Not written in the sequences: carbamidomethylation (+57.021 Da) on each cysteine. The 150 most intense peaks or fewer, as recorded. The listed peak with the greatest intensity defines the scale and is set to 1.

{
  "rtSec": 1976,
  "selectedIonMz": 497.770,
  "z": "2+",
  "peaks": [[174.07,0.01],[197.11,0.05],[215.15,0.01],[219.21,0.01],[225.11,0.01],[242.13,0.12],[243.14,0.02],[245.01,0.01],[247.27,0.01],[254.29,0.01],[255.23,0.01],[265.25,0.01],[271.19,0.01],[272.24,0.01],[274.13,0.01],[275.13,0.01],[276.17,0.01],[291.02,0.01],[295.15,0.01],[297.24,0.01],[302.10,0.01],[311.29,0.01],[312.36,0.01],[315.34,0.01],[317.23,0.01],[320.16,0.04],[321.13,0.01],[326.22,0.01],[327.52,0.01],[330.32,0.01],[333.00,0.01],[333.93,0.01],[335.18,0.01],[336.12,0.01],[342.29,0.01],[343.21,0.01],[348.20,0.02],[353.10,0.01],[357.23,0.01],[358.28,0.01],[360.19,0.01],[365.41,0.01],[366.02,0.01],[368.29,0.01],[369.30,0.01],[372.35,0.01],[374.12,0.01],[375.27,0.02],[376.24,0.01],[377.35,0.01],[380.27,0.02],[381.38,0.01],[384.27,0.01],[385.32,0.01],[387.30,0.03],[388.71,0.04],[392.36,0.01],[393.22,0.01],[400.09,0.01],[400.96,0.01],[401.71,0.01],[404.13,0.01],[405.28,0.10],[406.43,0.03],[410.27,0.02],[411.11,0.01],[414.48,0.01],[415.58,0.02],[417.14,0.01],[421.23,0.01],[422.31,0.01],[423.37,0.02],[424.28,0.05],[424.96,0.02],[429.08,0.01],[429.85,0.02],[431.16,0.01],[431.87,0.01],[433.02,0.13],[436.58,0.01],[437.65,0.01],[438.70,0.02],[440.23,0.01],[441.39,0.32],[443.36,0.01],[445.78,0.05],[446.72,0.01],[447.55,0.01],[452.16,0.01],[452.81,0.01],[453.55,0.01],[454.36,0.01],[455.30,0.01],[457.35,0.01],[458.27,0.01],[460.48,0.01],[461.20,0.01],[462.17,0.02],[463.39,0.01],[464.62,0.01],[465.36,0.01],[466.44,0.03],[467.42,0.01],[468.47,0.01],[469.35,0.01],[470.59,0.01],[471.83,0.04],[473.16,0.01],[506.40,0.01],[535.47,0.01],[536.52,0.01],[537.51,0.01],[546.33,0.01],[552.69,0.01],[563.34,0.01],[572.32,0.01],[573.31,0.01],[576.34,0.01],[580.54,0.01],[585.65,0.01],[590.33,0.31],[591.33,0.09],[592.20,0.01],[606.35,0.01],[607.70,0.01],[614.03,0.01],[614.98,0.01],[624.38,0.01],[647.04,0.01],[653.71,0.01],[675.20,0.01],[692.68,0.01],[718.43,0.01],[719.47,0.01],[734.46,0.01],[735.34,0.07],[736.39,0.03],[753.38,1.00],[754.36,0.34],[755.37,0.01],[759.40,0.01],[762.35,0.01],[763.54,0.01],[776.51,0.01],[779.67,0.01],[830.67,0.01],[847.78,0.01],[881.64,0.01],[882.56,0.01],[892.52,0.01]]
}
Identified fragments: 590.33 (y5), 753.38 (y6 +Y), 441.39 (y7²⁺ +K), 242.13 (b2 +LK), 405.28 (b3 +Y), 388.71 (b6²⁺ +TNR), 424.28 (b7²⁺ +A), 735.34 (y6-H2O), 387.30 (b3-H2O), 406.43 (b3 M+1), 591.33 (y5 M+1), 754.36 (y6 M+1)
Plausible peptides:
- LKYTNRAE | high
PTMs: none
Calculated monoisotopic mass: 993.5243 Da
Cleavages seen: 5 of 7
Taxon: Schizosaccharomyces pombe
Precursor neutral mass: 993.525 Da

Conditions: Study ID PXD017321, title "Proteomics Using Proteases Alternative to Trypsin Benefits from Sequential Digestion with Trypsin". The sample is from Schizosaccharomyces pombe OY26. The sample: strain: oy26; material: whole cell lysate; extract: in-gel digest with GluC. Cleavage enzyme: Glu-C. Tandem mass spectra were obtained on LTQ Orbitrap Elite by means of CID fragmentation. Fragment masses are of low resolution, good to about 0.5 m/z.